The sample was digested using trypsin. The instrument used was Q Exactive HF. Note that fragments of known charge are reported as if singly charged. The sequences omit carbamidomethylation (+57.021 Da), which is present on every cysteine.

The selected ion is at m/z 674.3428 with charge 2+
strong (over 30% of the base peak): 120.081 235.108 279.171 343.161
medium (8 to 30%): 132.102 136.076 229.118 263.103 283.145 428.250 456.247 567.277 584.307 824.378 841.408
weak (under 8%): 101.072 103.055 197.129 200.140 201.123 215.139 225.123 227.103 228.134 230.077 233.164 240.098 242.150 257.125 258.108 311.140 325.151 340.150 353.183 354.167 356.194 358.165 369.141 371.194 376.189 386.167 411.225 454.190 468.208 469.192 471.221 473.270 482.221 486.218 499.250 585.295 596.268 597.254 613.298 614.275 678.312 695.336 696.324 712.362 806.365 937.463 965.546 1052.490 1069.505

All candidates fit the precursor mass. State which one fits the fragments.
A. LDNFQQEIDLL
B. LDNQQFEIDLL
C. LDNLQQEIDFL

C, i.e. LDNLQQEIDFL. Matches (b and y ions) = 3 for A, 4 for B and 9 for C.

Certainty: firm
Fragment matches:
imm(Q)	101.072
imm(F)	120.081
y1+	132.102
int(NL-CO)	200.140
a2+	201.123
int(NL)	228.134
b2+	229.118
int(DN)	230.077
int(DF-CO)	235.108
int(QE-H2O)	240.098
int(LQ)	242.150
int(QQ)	257.125
int(QE)	258.108
int(DF)	263.103
y2+	279.171
b3-H2O+	325.151
b3+	343.161
int(QEI-H2O)	353.183
int(NLQ)	356.194
int(QEI)	371.194
y3-H2O+	376.189
int(QQE)	386.167
a4+	428.250
b4+	456.247
int(DNLQ)	471.221
int(QEID)	486.218
int(LQQE)	499.250
b5-NH3+	567.277
b5+	584.307
b6-NH3+	695.336
b6+	712.362
b7-NH3+	824.378
b7+	841.408
b8-NH3+	937.463
b9-NH3+	1052.490
b9+	1069.505